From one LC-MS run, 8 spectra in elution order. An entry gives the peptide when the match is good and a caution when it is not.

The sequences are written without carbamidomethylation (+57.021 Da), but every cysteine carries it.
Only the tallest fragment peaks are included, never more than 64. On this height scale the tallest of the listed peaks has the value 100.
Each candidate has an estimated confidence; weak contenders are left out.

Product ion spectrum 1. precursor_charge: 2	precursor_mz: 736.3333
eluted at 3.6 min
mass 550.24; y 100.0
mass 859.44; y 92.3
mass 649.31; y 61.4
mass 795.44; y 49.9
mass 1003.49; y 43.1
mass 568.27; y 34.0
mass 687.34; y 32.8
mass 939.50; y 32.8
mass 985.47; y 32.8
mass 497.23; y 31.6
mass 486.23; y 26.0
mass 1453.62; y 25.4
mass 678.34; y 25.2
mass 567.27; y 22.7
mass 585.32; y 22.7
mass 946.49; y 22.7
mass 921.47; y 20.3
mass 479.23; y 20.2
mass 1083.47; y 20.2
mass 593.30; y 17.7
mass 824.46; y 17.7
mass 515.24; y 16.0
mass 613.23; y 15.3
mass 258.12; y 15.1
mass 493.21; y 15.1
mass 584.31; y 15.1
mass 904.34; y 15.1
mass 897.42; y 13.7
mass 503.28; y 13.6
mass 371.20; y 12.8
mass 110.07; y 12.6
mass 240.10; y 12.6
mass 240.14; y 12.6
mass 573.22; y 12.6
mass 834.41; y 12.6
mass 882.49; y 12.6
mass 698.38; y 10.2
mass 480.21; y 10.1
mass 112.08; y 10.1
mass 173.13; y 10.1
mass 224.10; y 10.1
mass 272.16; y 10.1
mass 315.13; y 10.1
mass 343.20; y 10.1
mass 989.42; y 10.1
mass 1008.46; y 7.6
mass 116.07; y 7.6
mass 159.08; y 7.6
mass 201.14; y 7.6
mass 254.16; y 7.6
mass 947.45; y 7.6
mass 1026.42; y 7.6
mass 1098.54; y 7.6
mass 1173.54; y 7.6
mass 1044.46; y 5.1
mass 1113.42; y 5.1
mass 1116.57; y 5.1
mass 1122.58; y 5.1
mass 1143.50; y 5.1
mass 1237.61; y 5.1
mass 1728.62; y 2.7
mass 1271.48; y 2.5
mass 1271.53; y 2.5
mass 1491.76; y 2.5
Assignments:
mz,ion
550.24,y5
649.31,y6
859.44,y8
946.49,y9
1003.49,y10
1116.57,y11
613.23,b6
795.44,y8-64
939.50,y10-64
985.47,y10-18
593.30,y12-18^2+
371.20,b4-98
515.24,b6-98
824.46,b9-98
687.34,parent-98^2+
Proposed sequence: S[+79.9663]TSLGSPIVGGM[+15.9949]NR
Reliability: low
Alternative assignments: STS[+79.9663]LGSPIVGGM[+15.9949]NR (low); ST[+79.9663]SLGSPIVGGM[+15.9949]NR (very low)

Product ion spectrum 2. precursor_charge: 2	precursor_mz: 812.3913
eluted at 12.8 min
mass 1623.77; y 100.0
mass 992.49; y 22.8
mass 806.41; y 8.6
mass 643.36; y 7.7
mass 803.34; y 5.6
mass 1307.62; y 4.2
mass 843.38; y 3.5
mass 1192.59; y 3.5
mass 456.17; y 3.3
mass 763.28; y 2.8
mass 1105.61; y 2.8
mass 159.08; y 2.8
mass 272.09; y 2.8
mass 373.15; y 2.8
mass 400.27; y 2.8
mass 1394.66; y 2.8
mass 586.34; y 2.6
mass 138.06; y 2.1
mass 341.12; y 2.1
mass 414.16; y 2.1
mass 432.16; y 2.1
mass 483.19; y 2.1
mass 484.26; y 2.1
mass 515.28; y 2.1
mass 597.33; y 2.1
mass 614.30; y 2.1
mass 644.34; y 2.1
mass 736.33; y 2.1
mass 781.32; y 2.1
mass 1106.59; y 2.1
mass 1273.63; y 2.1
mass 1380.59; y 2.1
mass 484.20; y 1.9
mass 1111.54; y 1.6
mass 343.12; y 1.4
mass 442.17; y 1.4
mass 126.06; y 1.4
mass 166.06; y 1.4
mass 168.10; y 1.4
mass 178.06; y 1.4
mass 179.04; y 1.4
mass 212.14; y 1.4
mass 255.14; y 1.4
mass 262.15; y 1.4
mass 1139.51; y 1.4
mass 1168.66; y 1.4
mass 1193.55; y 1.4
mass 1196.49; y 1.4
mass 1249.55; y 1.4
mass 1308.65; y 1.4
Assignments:
mz,ion
400.27,y3
586.34,y5
643.36,y6
806.41,y7
992.49,y8
1192.59,y10
1307.62,y11
1394.66,y12
159.08,b2
432.16,b5
1380.59,b13
414.16,b5-18
1623.77,parent
Proposed sequence: SAASDSIWYGADRPK
Reliability: high

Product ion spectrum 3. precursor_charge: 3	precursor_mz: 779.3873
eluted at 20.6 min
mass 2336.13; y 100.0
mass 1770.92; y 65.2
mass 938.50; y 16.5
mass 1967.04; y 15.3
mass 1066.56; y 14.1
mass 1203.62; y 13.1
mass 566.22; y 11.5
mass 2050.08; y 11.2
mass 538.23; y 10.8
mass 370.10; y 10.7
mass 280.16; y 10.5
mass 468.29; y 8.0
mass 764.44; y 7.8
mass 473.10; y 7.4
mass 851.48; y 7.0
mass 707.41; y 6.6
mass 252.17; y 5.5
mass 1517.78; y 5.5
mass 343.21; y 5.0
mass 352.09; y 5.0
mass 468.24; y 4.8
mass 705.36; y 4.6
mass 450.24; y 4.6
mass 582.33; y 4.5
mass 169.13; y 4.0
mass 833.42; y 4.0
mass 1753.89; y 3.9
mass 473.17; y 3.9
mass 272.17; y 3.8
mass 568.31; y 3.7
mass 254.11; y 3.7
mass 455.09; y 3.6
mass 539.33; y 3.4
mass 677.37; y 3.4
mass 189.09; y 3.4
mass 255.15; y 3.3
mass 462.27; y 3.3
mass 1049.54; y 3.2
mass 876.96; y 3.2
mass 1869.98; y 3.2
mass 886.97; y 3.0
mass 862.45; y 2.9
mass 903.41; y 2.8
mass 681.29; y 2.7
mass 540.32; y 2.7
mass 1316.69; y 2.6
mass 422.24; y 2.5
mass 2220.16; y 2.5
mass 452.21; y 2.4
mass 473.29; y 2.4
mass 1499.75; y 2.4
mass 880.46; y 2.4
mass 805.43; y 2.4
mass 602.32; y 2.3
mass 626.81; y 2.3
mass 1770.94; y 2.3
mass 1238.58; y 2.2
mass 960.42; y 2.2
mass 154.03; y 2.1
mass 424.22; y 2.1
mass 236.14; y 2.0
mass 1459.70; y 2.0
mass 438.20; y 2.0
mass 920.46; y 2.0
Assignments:
mz,ion
272.17,y2
468.29,y4
539.33,y5
707.41,y7
764.44,y8
851.48,y9
938.50,y10
1066.56,y11
1203.62,y12
602.32,y12^2+
1316.69,y13
1517.78,y15
1770.92,y18
1869.98,y19
1967.04,y20
189.09,b2
370.10,b3
566.22,b5
255.15,y2-17
1049.54,y11-17
1499.75,y15-18
1753.89,y18-17
876.96,y18-18^2+
2050.08,y21-98
352.09,b3-18
468.24,b5-98
538.23,a5
2336.13,parent
568.31,internal PGVSNL
Proposed sequence: STT[+79.9663]PVPGVSNLHQSSGPAAPVPR
Reliability: medium
Alternative assignments: S[+79.9663]TTPVPGVSNLHQSSGPAAPVPR (very low)

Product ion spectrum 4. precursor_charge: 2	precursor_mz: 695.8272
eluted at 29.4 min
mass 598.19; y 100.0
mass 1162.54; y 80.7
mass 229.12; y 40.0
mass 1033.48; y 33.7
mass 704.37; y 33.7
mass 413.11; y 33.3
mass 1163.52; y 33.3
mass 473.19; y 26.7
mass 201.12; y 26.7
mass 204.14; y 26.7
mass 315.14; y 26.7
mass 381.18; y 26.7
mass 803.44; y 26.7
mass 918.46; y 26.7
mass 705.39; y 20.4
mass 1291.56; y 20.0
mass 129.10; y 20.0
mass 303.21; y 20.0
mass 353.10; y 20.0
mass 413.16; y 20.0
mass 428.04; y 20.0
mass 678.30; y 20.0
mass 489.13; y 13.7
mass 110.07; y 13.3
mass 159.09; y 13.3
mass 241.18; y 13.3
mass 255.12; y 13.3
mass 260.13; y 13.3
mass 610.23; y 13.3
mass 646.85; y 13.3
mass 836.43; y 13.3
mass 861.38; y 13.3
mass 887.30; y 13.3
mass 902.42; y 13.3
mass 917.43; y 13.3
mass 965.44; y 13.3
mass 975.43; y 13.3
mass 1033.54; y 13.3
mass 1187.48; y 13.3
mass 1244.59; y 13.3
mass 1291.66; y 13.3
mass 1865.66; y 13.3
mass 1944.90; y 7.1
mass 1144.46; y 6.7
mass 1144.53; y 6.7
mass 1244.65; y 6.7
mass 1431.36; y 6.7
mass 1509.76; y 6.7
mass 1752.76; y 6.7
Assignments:
mz,ion
204.14,y2
704.37,y6
803.44,y7
918.46,y8
1033.48,y9
1162.54,y10
1291.56,y11
229.12,b2
473.19,b4
1144.53,y10-18
201.12,a2
159.09,Imm-W
Proposed sequence: VEEDDVWSQVGK
Reliability: high

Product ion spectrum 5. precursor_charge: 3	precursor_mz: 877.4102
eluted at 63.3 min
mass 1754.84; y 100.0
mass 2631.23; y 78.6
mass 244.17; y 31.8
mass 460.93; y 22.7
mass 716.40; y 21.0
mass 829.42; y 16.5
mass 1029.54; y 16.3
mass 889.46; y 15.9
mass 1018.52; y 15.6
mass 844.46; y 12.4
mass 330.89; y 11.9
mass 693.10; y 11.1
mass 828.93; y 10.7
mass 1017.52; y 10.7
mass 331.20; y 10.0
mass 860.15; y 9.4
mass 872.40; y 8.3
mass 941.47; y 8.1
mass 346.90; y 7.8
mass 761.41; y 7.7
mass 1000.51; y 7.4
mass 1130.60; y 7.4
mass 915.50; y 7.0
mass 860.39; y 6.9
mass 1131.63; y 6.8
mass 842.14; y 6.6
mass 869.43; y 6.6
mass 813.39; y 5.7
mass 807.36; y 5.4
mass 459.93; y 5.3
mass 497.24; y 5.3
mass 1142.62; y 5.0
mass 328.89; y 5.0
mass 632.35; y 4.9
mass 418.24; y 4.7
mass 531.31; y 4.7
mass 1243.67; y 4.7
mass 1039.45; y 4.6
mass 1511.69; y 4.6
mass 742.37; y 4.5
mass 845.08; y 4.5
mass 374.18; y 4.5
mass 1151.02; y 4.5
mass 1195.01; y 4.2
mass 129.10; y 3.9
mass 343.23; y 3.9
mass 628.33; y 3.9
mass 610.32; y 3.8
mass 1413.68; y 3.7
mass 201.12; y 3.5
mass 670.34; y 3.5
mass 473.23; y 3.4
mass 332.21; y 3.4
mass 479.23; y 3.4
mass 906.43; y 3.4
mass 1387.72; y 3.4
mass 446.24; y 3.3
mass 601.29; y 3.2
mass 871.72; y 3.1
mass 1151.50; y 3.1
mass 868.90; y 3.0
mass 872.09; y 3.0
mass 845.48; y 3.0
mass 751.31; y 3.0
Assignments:
mz,ion
244.17,y2
331.20,y3
531.31,y5
632.35,y6
761.41,y7
889.46,y8
1017.52,y9
1130.60,y10
807.36,b14^2+
129.10,y1-18
446.24,b4-18
670.34,b6-18
871.72,parent-17^3+
Proposed sequence: KTSFSHSSS[+79.9663]PSTWLQQETSISPK
Reliability: very low
Alternative assignments: KTSFSHSSSPS[+79.9663]TWLQQETSISPK (very low); KT[+79.9663]SFSHSSSPSTWLQQETSISPK (very low); KTSFSHSS[+79.9663]SPSTWLQQETSISPK (very low)

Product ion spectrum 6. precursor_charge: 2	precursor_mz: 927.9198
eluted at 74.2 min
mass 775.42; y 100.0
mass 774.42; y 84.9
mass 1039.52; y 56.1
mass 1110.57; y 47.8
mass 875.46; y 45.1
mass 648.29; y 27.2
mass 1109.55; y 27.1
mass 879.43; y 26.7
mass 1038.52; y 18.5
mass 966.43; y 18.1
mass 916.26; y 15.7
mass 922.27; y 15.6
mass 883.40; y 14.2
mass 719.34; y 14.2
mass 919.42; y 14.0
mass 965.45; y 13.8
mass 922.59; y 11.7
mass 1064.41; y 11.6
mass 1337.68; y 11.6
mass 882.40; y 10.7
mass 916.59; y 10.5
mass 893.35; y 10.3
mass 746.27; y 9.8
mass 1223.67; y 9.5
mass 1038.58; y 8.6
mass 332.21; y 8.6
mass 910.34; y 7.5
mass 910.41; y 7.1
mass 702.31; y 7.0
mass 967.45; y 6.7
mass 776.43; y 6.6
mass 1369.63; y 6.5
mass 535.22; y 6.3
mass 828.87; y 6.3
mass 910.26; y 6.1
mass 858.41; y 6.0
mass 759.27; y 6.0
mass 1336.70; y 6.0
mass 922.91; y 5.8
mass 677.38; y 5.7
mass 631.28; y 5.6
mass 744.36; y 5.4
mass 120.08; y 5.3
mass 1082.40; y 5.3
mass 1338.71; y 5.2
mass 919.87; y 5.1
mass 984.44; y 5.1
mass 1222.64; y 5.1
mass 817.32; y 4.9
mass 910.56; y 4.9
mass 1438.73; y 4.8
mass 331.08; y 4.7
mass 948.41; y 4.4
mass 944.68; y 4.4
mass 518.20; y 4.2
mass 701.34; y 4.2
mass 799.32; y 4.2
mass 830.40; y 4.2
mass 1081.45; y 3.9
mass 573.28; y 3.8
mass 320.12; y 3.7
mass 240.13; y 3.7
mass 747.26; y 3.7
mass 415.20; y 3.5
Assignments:
mz,ion
774.42,y6
875.46,y7
1038.52,y8
1109.55,y9
1222.64,y10
1336.70,y11
746.27,b6
817.32,b7
320.12,b3-98
535.22,b5-98
648.29,b6-98
719.34,b7-98
882.40,b8-98
1064.41,b9-17
Proposed sequence: S[+79.9663]YSTNLAYTPPEYLR
Reliability: fairly high
Alternative assignments: SYS[+79.9663]TNLAYTPPEYLR (very low); SYST[+79.9663]NLAYTPPEYLR (very low)

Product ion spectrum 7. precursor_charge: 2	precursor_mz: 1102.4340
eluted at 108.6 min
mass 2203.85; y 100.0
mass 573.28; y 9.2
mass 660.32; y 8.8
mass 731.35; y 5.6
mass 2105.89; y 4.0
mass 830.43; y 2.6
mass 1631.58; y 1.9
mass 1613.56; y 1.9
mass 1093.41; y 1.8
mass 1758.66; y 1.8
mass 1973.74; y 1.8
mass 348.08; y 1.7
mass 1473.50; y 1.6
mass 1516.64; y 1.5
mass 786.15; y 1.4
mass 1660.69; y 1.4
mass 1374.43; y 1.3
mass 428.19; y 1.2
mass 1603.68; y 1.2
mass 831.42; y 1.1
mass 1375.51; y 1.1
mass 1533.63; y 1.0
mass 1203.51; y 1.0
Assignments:
mz,ion
573.28,y5
660.32,y6
731.35,y7
830.43,y8
1758.66,y16
1973.74,y19
1374.43,b13
1473.50,b14
1631.58,b16
1516.64,y14-98
1603.68,y15-98
1660.69,y16-98
428.19,b5-18
1375.51,b14-98
1613.56,b16-18
1093.41,parent-18^2+
2203.85,parent
Proposed sequence: MVGSAGSES[+79.9663]DDEEVASPEAEK
Reliability: low
Alternative assignments: MVGSAGS[+79.9663]ESDDEEVASPEAEK (very low)

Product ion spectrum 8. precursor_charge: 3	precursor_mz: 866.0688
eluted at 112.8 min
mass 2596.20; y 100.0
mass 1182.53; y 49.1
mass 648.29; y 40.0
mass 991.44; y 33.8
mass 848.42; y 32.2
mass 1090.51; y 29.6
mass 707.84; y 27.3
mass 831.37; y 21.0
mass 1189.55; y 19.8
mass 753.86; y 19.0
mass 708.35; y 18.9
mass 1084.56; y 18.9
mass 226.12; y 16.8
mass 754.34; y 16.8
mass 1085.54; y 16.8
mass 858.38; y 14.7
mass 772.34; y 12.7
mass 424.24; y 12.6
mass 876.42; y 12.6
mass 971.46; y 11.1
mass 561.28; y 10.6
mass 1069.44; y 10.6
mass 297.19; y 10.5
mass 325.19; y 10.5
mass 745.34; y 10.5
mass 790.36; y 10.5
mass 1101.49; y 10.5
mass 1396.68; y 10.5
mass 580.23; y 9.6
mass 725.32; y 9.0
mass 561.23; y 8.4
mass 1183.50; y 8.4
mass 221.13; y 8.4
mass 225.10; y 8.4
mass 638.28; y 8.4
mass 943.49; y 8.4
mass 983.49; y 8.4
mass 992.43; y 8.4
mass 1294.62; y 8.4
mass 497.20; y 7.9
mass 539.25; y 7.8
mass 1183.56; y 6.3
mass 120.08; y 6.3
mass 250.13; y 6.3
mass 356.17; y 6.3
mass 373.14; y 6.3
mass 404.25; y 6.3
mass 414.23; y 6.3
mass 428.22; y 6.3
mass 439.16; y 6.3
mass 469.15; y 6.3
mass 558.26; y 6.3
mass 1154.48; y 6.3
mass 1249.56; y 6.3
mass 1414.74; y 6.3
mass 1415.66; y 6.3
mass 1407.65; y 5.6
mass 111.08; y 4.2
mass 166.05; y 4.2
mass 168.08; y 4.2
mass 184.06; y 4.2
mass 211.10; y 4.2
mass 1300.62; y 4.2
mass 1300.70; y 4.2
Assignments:
mz,ion
648.29,y6
876.42,y8
991.44,y9
1090.51,y10
1189.55,y11
707.84,y13^2+
1069.44,b10
1182.53,b11
1407.65,b13
753.86,b14^2+
1300.62,y12-17
1396.68,y13-18
858.38,b9-98
971.46,b10-98
1084.56,b11-98
745.34,b14-17^2+
2596.20,parent
325.19,internal PQV
120.08,Imm-F
Proposed sequence: T[+79.9663]FSTSSAHGILPQVVDDISGNNEK
Reliability: low
Alternative assignments: TFS[+79.9663]TSSAHGILPQVVDDISGNNEK (very low); TFSTS[+79.9663]SAHGILPQVVDDISGNNEK (very low); TFST[+79.9663]SSAHGILPQVVDDISGNNEK (very low)

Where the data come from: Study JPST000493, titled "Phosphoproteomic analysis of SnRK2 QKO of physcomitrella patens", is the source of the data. Phosphopeptide analysis by LC-MS/MS on a TripleTOF 5600; identification with Mascot and label-free quantification with Skyline. Sample details: organism: Physcomitrella patens. Proteins were digested with trypsin. Measured on TripleTOF 5600.